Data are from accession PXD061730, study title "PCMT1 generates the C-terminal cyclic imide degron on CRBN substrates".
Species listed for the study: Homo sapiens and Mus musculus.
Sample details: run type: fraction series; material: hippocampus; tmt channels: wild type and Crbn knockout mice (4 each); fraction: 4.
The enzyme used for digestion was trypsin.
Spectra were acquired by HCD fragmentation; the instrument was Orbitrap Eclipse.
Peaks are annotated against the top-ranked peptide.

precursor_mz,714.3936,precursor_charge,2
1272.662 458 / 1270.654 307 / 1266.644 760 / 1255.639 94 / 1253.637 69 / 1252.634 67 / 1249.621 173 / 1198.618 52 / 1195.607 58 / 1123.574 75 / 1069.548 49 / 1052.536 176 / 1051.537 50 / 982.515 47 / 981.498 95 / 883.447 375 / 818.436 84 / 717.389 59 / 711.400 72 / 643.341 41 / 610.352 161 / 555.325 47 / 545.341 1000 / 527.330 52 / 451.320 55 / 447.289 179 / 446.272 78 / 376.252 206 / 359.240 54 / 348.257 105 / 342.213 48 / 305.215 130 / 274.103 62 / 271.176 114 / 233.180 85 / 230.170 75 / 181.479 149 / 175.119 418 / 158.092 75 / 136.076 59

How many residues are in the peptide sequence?
Its length is 11 residues.

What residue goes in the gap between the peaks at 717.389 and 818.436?
With a residue mass of 101.048, threonine (T) matches the gap of 101.047.

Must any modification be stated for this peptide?
Yes, a TMTpro tag on the N-terminus.

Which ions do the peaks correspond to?
545.341: y_5
175.119: y_1
883.447: b_6
376.252: b_1
447.289: b_2
1052.536: y_10
610.352: b_3
305.215: cleaved tag
271.176: y_2-17
348.257: a_1
981.498: y_9
818.436: y_8
446.272: y_4
158.092: y_1-17
711.400: b_4
274.103: internal TGD
717.389: y_7
136.076: imm(Y)
359.240: y_3
527.330: y_5-18
1051.537: b_8-18
1069.548: b_8
342.213: y_3-17
982.515: b_7
643.341: y_6-17

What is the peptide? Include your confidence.
(tmtpro)-AAYTGDVSALR
Conf.: confident, 99%

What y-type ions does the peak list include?
y1, y3, y4, y5, y7, y8, y9 and y10.

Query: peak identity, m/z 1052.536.
m/z 1052.536: y_10, the last 10 residues (AYTGDVSALR), charge 1+.